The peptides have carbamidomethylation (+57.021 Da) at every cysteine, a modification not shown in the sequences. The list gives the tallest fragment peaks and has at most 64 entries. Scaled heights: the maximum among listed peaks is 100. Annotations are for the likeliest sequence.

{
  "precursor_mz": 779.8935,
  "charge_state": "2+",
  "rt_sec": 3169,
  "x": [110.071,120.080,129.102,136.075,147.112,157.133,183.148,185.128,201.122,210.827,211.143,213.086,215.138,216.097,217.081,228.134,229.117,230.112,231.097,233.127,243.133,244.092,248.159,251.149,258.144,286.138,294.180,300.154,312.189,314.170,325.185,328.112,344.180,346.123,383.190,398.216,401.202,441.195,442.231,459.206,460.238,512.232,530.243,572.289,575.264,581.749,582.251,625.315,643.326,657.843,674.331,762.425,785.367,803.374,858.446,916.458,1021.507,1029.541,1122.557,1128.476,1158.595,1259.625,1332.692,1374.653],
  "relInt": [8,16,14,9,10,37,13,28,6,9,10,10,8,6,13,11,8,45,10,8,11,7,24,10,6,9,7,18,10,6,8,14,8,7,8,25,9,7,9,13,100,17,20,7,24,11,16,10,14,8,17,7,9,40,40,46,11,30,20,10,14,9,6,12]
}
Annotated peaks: 147.112 -> y1+; 248.159 -> y2+; 460.238 -> y4+; 575.264 -> y5+; 674.331 -> y6+; 803.374 -> y7+; 916.458 -> y8+; 1029.541 -> y9+; 1259.625 -> y11+; 1374.653 -> y12+; 185.128 -> b2+; 300.154 -> b3+; 401.202 -> b4+; 530.243 -> b5+; 643.326 -> b6+; 129.102 -> y1-H2O+; 442.231 -> y4-H2O+; 785.367 -> y7-H2O+; 383.190 -> b4-H2O+; 512.232 -> b5-H2O+; 625.315 -> b6-H2O+; 157.133 -> a2+; 201.122 -> int. LD-CO; 213.086 -> int. DP; 215.138 -> int. EL-CO; 217.081 -> int. DT; 229.117 -> int. LD; 231.097 -> int. TE; 243.133 -> int. EL; 328.112 -> int. DPD; 344.180 -> int. TEL; 346.123 -> int. DTE; 441.195 -> int. EVDP; 459.206 -> int. LDTE
Best match: ALDTELIEVDPDTK (0.99)
PTMs: none
Formula: C67H111N15O27
Theoretical neutral mass: 1557.7774 Da
Error: -3.2 ppm
Backbone bonds with an ion: 11 of 13
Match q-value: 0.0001
Observed mass: 1557.772 Da
Peptide ends: one end was not made by the enzyme
Stretches of unproven order: A1-L2, P11-D12

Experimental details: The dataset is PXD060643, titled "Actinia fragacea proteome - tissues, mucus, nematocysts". The sample was sourced from Actinia fragacea. The sample: extract: SDT buffer protein extract, trypsin digest. The digestion used trypsin. The peptide ions were fragmented by HCD; the mass spectrometer was Q Exactive HF.